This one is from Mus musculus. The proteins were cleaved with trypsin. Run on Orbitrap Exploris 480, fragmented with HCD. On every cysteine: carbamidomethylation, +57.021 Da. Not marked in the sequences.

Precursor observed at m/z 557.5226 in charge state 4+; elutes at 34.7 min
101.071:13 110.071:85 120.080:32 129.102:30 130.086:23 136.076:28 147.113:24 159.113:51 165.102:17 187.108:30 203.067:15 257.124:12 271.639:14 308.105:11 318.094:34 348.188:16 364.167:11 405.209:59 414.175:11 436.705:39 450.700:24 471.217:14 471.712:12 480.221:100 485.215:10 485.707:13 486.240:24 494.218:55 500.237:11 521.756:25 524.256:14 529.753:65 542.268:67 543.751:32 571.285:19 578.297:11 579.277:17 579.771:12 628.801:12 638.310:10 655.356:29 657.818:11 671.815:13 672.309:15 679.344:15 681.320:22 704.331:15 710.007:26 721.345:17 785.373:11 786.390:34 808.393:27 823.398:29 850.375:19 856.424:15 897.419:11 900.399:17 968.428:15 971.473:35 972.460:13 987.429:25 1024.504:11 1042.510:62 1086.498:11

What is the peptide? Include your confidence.
VSDDVYRNHVAGQMLHGGGSK (0.99)

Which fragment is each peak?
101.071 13 immonium Q
110.071 85 immonium H
120.080 32 ?
129.102 30 y1-H2O+
130.086 23 y1-NH3+
136.076 28 immonium Y
147.113 24 y1+
159.113 51 a2+
165.102 17 ?
187.108 30 b2+
203.067 15 int(SD)
257.124 12 int(AGQ)
271.639 14 y6++
308.105 11 ?
318.094 34 int(SDD)
348.188 16 y4+
364.167 11 ?
405.209 59 y5+
414.175 11 ?
436.705 39 ?
450.700 24 ?
471.217 14 ?
471.712 12 ?
480.221 100 ?
485.215 10 ?
485.707 13 ?
486.240 24 y10++
494.218 55 ?
500.237 11 ?
521.756 25 y11++
524.256 14 y6-H2O+
529.753 65 ?
542.268 67 y6+
543.751 32 b9++
571.285 19 y12++
578.297 11 ?
579.277 17 ?
579.771 12 ?
628.801 12 b11++
638.310 10 ?
655.356 29 y7+
657.818 11 ?
671.815 13 ?
672.309 15 ?
679.344 15 ?
681.320 22 ?
704.331 15 ?
710.007 26 y20+++
721.345 17 b13++
785.373 11 ?
786.390 34 y8+
808.393 27 ?
823.398 29 ?
850.375 19 ?
856.424 15 y16++
897.419 11 y9-NH3+
900.399 17 ?
968.428 15 ?
971.473 35 y10+
972.460 13 ?
987.429 25 ?
1024.504 11 y11-H2O+
1042.510 62 y11+
1086.498 11 b9+

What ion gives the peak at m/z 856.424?
The signal at m/z 856.424 corresponds to y16++, namely the last 16 residues (YRNHVAGQMLHGGGSK), charge 2+.